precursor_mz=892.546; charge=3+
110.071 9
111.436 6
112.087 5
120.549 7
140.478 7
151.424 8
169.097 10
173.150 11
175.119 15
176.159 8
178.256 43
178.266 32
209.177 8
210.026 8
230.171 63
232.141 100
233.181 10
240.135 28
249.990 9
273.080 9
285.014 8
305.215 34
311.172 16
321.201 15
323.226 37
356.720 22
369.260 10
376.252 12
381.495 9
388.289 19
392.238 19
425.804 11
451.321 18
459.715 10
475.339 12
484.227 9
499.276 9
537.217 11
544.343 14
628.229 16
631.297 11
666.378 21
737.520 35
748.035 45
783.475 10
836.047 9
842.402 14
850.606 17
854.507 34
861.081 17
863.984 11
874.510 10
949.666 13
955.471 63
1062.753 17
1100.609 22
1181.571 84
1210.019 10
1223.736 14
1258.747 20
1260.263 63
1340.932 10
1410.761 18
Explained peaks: 175.119 y1, 232.141 y2, 484.227 y4, 631.297 y5, 955.471 y8, 1181.571 y10, 863.984 y12++, 737.520 b1, 369.260 b1++, 850.606 b2, 425.804 b2++, 949.666 b3, 475.339 b3++, 1062.753 b4, 748.035 b5++, 861.081 b7++, 110.071 immonium H, 112.087 immonium R-NH3, 305.215 whole tag
What it could be:
#1 [TMTpro]-K[TMTpro]IVIK[TMTpro]PEPNLFHDGR, 0.99
Modified residues: a TMTpro tag on the N-terminus, a TMTpro tag on K1 and a TMTpro tag on K5 | Calculated mass: 2674.6104 Da | Explained intensity: 41% | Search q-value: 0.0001 | Protein match: Laminin subunit alpha-2 (Lama2, Q60675) | Neutral mass: 2674.616 Da

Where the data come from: The sample derives from Mus musculus. Recorded for this sample: material: heart. The proteins were cleaved with trypsin. Mass spectrometer: Orbitrap Fusion Lumos. Fragmentation method: HCD.